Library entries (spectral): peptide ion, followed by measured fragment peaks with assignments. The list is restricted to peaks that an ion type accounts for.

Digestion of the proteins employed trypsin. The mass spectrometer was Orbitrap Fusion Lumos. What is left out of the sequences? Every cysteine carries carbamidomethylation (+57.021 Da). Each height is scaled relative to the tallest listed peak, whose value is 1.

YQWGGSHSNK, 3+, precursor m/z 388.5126
- 110.07 (rel. 0.15) <immonium H>
- 129.10 (rel. 0.17) <y1-H2O>
- 130.09 (rel. 0.06) <y1-NH3>
- 136.08 (rel. 1.00) <immonium Y>
- 147.11 (rel. 0.08) <y1>
- 159.09 (rel. 0.20) <immonium W>
- 225.10 (rel. 0.04) <internal-SH>
- 261.16 (rel. 0.04) <y2>
- 292.13 (rel. 0.05) <b2>
- 339.14 (rel. 0.09) <internal-HSN>
- 348.19 (rel. 0.07) <y3>
- 426.17 (rel. 0.05) <internal-SHSN>
- 485.24 (rel. 0.04) <y4>
- 629.30 (rel. 0.03) <y6>
- 669.30 (rel. 0.03) <y7-NH3>
- 686.32 (rel. 0.25) <y7>
- 855.37 (rel. 0.08) <y8-NH3>
- 983.44 (rel. 0.03) <y9-NH3>
Confidence in the match: firm

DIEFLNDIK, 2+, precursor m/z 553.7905
- 102.05 (rel. 0.02) <immonium E>
- 120.08 (rel. 0.09) <immonium F>
- 129.10 (rel. 0.02) <y1-H2O>
- 130.09 (rel. 0.02) <y1-NH3>
- 147.11 (rel. 0.05) <y1>
- 201.12 (rel. 1.00) <a2>
- 228.13 (rel. 0.02) <internal-LN>
- 229.12 (rel. 0.16) <b2>
- 230.08 (rel. 0.02) <internal-ND>
- 249.12 (rel. 0.02) <internal-EF-CO>
- 260.20 (rel. 0.10) <y2>
- 261.16 (rel. 0.02) <internal-FL>
- 277.12 (rel. 0.03) <internal-EF>
- 343.16 (rel. 0.09) <internal-LND>
- 358.16 (rel. 0.07) <b3>
- 372.19 (rel. 0.02) <internal-IEF-H2O>
- 375.22 (rel. 0.05) <y3>
- 390.20 (rel. 0.02) <internal-IEF>
- 472.24 (rel. 0.03) <y4-NH3>
- 489.27 (rel. 0.13) <y4>
- 505.23 (rel. 0.01) <b4>
- 602.35 (rel. 0.19) <y5>
- 749.42 (rel. 0.23) <y6>
- 860.45 (rel. 0.10) <y7-H2O>
- 878.46 (rel. 0.38) <y7>
Confidence in the match: firm

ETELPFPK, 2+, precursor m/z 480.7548
- 102.05 (rel. 0.20) <a1>
- 120.08 (rel. 0.16) <immonium F>
- 147.11 (rel. 0.10) <y1>
- 213.09 (rel. 0.12) <b2-H2O>
- 226.15 (rel. 0.11) <y2-H2O>
- 244.17 (rel. 1.00) <y2>
- 342.13 (rel. 0.16) <b3-H2O>
- 391.23 (rel. 0.12) <y3>
- 407.23 (rel. 0.17) <y7-H2O++>
- 488.29 (rel. 0.57) <y4>
- 601.37 (rel. 0.17) <y5>
- 730.41 (rel. 0.13) <y6>
Confidence in the match: firm

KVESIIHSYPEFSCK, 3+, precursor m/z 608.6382
- 110.07 (rel. 1.00) <immonium H>
- 129.10 (rel. 0.39) <y1-H2O>
- 130.09 (rel. 0.12) <y1-NH3>
- 136.08 (rel. 0.25) <immonium Y>
- 147.11 (rel. 0.23) <y1>
- 307.14 (rel. 0.09) <y2>
- 394.17 (rel. 0.08) <y3>
- 541.24 (rel. 0.09) <y4>
- 767.34 (rel. 0.35) <y6>
- 807.47 (rel. 0.08) <b7>
- 877.48 (rel. 0.09) <b8-NH3>
- 930.40 (rel. 0.09) <y7>
- 1017.43 (rel. 0.13) <y8>
- 1154.49 (rel. 0.11) <y9>
Confidence in the match: firm